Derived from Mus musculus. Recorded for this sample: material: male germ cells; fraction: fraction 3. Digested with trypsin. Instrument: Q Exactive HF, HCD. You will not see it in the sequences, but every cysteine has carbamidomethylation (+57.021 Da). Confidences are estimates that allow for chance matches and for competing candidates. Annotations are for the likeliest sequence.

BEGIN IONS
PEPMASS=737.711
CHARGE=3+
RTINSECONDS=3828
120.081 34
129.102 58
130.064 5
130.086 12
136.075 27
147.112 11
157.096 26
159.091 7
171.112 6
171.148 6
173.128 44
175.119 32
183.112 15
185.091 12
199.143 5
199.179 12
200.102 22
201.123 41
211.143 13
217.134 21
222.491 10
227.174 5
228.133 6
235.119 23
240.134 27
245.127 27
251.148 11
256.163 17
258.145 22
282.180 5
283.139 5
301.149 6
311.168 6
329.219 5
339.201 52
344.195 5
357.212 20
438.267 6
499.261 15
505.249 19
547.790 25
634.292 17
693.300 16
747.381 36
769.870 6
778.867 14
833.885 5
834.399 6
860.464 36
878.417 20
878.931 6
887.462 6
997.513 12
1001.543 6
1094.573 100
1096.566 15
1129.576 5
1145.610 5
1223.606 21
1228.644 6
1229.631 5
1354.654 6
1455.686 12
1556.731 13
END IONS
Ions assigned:
mz,ion
175.119,y_1 +R
505.249,y_4 +ACV
634.292,y_5 +E
747.381,y_6 +L
860.464,y_7 +L
997.513,y_8 +H
499.261,y_8^2+
1094.573,y_9 +P
547.790,y_9^2+
1223.606,y_10 +E
1354.654,y_11 +M
1455.686,y_12 +T
1556.731,y_13 +T
778.867,y_13^2+
878.417,y_15^2+ +AQ
157.096,b_2 +VG
256.163,b_3 +V
357.212,b_4 +T
769.870,y_13-H2O^2+
833.885,y_14-H2O^2+
834.399,y_14-NH3^2+
339.201,b_4-H2O
438.267,b_5-H2O
129.102,a_2
171.112,int. VA
173.128,int. VT-CO
183.112,int. VT-H2O
199.179,int. LL-CO
200.102,int. AQ
201.123,int. VT
227.174,int. LL
240.134,int. GVT-H2O
251.148,int. HL
258.145,int. GVT
283.139,int. AQT-H2O
301.149,int. AQT
Interpretation: VGVTVAQTTMEPHLLEACVR
Assignment confidence: 0.99
Mods: only the fixed ones
Molecular formula: C94H159N27O30S2
Calculated mass: 2210.1188 Da
Matched intensity: 72%
Cleavages seen: 15 of 19
Source protein: Glutamine--tRNA ligase (Qars1, Q8BML9)
Precursor neutral mass: 2210.111 Da